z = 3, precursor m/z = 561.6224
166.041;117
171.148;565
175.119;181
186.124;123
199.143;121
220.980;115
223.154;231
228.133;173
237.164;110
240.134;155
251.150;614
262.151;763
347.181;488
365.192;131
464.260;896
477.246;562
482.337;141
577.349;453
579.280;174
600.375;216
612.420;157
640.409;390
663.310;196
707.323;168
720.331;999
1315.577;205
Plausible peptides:
* HLNVIEEKGADC(+71.04)GVK (confidence 0.70)
* something else (confidence 0.30)
Matched peaks: int KG = 186.12, a2 = 223.15, int LN = 228.13, b2 = 251.15, b3-18 = 347.18, b3 = 365.19, b4 = 464.26, y4 = 477.25, b5 = 577.35, y6 = 663.31, y7 = 720.33

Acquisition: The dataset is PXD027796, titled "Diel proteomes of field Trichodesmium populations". Recorded for this sample: organism: Trichodesmium; material: colonies of mixed morphology; setting: open ocean surface, subtropical Atlantic; extract: SDS protein extract, tryptic digest. Proteolytic enzyme: trypsin. MS/MS acquired on Q Exactive HF.